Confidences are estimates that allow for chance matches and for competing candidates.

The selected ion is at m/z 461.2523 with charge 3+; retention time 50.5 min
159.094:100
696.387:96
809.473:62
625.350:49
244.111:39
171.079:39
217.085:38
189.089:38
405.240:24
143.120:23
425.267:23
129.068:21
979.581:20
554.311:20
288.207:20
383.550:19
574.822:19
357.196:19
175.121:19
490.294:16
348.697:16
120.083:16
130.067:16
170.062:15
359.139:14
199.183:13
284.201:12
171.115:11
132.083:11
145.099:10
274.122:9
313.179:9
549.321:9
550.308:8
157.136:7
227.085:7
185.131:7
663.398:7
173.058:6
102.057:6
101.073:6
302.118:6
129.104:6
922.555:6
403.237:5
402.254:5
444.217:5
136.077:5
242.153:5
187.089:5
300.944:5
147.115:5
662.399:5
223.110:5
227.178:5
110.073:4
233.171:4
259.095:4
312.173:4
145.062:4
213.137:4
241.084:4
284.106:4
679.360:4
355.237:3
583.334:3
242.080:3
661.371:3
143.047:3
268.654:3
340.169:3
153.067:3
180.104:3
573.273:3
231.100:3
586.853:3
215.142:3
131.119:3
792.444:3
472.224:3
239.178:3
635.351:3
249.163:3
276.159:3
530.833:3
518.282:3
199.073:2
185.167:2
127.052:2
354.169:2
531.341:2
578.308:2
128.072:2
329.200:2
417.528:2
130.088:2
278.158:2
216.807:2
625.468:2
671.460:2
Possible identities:
#1 TDWGIIAAEHLR, probability 99%
Calculated mass: 1380.7150 Da; Error: +14.5 ppm; Share of listed intensity explained: 69%; Backbone bonds with an ion: 10 of 11; Source protein: Oxidoreductase (C122C_1293, A0A9Q3SV86); Position in protein: 182-193; Protein's organism: Leuconostoc gasicomitatum; Precursor neutral mass: 1380.735 Da
Explained peaks:
- 102.057: imm E
- 110.073: imm H
- 143.120: int(GI-CO)
- 157.136: int(IA-CO)
- 159.094: imm W
- 171.115: int(GI)
- 175.121: y1
- 185.131: int(IA)
- 189.089: a2
- 199.073: b2-H2O
- 199.183: int(II-CO)
- 213.137: y3(2+)
- 217.085: b2
- 227.178: int(II)
- 244.111: int(WG)
- 268.654: y4-H2O(2+)
- 274.122: int(DW-CO)
- 284.201: int(GII)
- 288.207: y2
- 302.118: int(DW)
- 313.179: y5(2+)
- 348.697: y6(2+)
- 355.237: int(GIIA)
- 357.196: int(WGI)
- 359.139: int(DWG)
- 405.240: y7(2+)
- 425.267: y3
- 472.224: int(DWGI)
- 490.294: y9(2+)
- 554.311: y4
- 573.273: b5
- 574.822: y10-NH3(2+)
- 583.334: y10(2+)
- 625.350: y5
- 679.360: y6-NH3
- 696.387: y6
- 792.444: y7-NH3
- 809.473: y7
- 922.555: y8
- 979.581: y9

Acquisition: Recorded for this sample: material: bacterial cells; medium: meat simulation medium; time: exponential growth phase. Enzyme: trypsin. Fragmentation: HCD; instrument: Q Exactive HF-X.